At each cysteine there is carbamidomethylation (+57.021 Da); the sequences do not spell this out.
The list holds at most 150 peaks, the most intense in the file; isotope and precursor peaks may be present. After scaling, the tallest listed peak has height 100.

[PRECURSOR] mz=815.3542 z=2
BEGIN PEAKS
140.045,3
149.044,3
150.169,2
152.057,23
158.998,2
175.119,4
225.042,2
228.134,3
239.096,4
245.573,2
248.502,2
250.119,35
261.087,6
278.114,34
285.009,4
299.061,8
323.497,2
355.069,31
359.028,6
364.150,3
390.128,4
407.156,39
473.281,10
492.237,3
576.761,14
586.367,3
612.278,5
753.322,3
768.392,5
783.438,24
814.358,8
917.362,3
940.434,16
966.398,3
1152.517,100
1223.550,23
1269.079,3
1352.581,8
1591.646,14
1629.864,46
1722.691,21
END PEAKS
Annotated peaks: 175.12 = y1 +R, 492.24 = y4 +DTT, 768.39 = y6 +YI, 940.43 = y8 +GD, 1152.52 = y10 +PD, 576.76 = y10++, 1223.55 = y11 +A, 612.28 = y11++, 1352.58 = y12 +E, 278.11 = b2 +NY, 407.16 = b3 +E, 261.09 = b2-NH3, 390.13 = b3-NH3, 250.12 = a2, 364.15 = int(YEA)
Candidates:
- NYEAPDGDYIDTTR (confident, 99%)
Mods: none; Bonds covered: 7 of 13; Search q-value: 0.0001; Protein: Large ribosomal subunit protein mL40 (mrpl-40, Q9TZ90); Protein's organism: Caenorhabditis elegans; Residues the ladder does not order: N1-Y2, P5-D6, G7-D8, Y9-I10, D11-T13

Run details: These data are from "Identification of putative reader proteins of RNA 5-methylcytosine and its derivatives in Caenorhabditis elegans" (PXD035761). Material from Caenorhabditis elegans was analysed. Sample details: material: whole worm lysate, RNA bait pulldown; time: gravid adult; medium: NGM plates with E. coli HB101. enzyme=trypsin. Note that the instrument was Q Exactive. Note that fragments of known charge are reported as if singly charged.